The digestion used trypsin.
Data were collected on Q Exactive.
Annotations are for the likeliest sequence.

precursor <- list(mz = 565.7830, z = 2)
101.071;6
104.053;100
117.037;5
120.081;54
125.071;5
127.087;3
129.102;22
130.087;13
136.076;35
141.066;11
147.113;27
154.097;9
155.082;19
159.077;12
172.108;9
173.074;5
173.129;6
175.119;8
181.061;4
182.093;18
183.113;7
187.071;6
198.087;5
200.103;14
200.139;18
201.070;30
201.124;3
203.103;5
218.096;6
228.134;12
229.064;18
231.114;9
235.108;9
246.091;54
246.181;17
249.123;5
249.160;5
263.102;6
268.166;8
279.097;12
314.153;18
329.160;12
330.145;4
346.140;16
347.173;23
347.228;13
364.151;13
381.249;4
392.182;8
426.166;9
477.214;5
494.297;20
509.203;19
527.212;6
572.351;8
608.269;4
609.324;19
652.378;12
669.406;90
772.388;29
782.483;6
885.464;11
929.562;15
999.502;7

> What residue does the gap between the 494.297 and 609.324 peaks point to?
The gap is 115.027, which matches aspartate (D), residue mass 115.027.

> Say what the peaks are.
* 147.11 = y1 +K
* 246.18 = y2 +V
* 347.23 = y3 +T
* 494.30 = y4 +F
* 609.32 = y5 +D
* 772.39 = y6 +Y
* 885.46 = y7 +I
* 246.09 = b2 +MN
* 129.10 = y1-18
* 130.09 = y1-17
* 229.06 = b2-17
* 218.10 = a2
* 173.13 = internal TV-28
* 183.11 = internal TV-18
* 200.14 = internal NI-28
* 201.12 = internal TV
* 228.13 = internal NI
* 231.11 = internal FT-18
* 235.11 = internal DF-28
* 249.12 = internal FT
* 263.10 = internal DF
* 279.10 = internal YD
* 346.14 = internal DFT-18
* 364.15 = internal DFT
* 392.18 = internal IYD
* 426.17 = internal YDF
* 527.21 = internal YDFT
* 104.05 = imm. M
* 120.08 = imm. F
* 136.08 = imm. Y

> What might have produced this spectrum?
1. MNIYDFTVK - 99%
Apparently also in the isolation window: QAFIPGILNR, 2+, precursor 564.83. Ions: y1 175.12, b2 200.10, b3 347.17, y5 572.35, y6 669.41, y7 782.48, y8 929.56